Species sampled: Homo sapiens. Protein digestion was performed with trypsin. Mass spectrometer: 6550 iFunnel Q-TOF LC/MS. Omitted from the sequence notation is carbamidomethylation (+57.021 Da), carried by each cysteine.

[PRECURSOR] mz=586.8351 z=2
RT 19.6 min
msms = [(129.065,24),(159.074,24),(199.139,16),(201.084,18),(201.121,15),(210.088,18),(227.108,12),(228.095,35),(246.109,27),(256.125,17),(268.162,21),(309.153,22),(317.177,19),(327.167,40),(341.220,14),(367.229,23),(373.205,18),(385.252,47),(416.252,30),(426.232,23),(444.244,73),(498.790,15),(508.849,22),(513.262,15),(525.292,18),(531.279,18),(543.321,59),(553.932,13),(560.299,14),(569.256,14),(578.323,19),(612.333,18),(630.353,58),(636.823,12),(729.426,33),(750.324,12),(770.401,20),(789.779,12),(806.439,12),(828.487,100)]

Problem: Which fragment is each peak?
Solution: y_8 (828.487), b_5 (444.244), b_6 (543.321), b_7 (630.353), y_3 (385.252), b_4-H2O (327.167), b_3-H2O (228.095), y_7 (729.426), a_5 (416.252), b_3 (246.109), b_2 (159.074), b_5-H2O (426.232), b_9-H2O (770.401), parent-NH3^2 (578.323), b_7-H2O (612.333), internal SSVV (373.205), y_10-H2O^2 (498.790)

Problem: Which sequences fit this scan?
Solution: ASSVVVSGTPIR [0.99]